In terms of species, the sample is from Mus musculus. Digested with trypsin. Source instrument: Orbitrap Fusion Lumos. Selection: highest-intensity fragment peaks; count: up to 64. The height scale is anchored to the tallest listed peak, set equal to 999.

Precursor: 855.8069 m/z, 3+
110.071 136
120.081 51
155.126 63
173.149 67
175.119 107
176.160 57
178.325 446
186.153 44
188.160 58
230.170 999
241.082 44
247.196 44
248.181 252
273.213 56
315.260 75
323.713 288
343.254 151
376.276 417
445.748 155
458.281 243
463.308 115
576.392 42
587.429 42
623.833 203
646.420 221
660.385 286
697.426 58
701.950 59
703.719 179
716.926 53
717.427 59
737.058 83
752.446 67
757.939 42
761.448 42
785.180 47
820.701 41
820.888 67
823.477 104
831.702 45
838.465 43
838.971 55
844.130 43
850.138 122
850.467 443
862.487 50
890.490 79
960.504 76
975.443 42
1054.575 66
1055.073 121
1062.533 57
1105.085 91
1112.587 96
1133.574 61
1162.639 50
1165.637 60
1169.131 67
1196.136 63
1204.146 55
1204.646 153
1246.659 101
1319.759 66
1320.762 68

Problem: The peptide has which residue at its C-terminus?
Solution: Lysine [K].

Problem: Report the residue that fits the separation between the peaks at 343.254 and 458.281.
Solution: The interval measures 115.027 and matches aspartate (D), residue mass 115.027.

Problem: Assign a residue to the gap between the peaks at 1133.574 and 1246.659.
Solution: The two peaks differ by 113.085; this matches leucine or isoleucine (L/I), residue mass 113.084.

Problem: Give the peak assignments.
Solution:
376.276: y1+
646.420: y3+
323.713: y3++
761.448: y4+
890.490: y5+
445.748: y5++
1062.533: y7+
1133.574: y8+
1246.659: y9+
623.833: y9++
1054.575: y14++
343.254: b1+
458.281: b2+
1319.759: b7+
660.385: b7++
716.926: b8++
752.446: b9++
838.465: b11++
960.504: b13++
315.260: a1+
850.138: precursor-NH3+++
120.081: immonium F
230.170: whole tag
717.427: b8++ M+1
838.971: b11++ M+1
1055.073: y14++ M+1
1320.762: b7+ M+1

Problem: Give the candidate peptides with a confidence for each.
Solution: [+229.1629]-IDFK[+229.1629]ELDIAGDEDNRK[+229.1629] (99%)

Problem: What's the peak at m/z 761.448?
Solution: The ion observed at m/z 761.448 is y4+. It represents the last 4 residues (DNRK), charge 1+.

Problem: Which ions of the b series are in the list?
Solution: b1, b2, b7, b8, b9, b11 and b13.

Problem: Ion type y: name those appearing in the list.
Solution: y1, y3, y4, y5, y7, y8, y9 and y14.